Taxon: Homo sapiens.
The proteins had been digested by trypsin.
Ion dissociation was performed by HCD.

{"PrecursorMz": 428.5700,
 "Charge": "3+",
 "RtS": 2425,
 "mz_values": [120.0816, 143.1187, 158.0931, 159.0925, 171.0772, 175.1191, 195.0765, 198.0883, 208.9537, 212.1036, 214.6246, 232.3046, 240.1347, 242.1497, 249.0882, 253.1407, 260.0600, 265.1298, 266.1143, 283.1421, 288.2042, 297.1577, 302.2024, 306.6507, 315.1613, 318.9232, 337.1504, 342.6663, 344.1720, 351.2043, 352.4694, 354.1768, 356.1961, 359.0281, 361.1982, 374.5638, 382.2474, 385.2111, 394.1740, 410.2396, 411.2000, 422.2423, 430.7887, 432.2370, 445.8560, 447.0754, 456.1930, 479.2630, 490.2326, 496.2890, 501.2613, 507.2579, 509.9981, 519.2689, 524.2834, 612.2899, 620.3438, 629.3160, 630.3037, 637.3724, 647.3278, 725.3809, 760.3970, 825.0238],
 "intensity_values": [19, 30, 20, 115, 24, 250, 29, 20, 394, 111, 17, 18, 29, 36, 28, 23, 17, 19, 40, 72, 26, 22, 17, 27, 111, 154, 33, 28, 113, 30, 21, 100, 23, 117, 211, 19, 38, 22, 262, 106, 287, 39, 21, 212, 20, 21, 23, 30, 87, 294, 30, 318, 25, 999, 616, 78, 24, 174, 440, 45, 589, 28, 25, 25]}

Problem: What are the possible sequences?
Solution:
#1 NPAAGLIQSAWR, probability 90%

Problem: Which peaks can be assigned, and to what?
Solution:
m/z 519.27: y4
m/z 524.28: b6
m/z 647.33: y5
m/z 630.30: y5-NH3
m/z 507.26: b6-NH3
m/z 496.29: a6
m/z 411.20: b5
m/z 394.17: b5-NH3
m/z 175.12: y1
m/z 432.24: y3
m/z 361.20: y2
m/z 629.32: y5-H2O
m/z 159.09: immonium W
m/z 344.17: y2-NH3
m/z 315.16: y5-H2O²⁺
m/z 212.10: b2
m/z 410.24: int(PAAGL)
m/z 354.18: b4
m/z 283.14: b3
m/z 637.37: b7
m/z 266.11: b3-NH3
m/z 242.15: int(IQ)
m/z 337.15: b4-NH3
m/z 501.26: y4-H2O
m/z 240.13: int(PAA)
m/z 195.08: b2-NH3
m/z 620.34: b7-NH3
m/z 297.16: int(PAAG)
m/z 158.09: y1-NH3
m/z 265.13: b3-H2O

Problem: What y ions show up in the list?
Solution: y1, y2, y3, y4 and y5.

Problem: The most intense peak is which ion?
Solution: m/z 519.2689 is labelled y4, which refers to the last 4 residues (SAWR), charge 1+.

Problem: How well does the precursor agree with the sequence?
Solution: With a calculated m/z of 428.5667, the error comes to +7.7 ppm.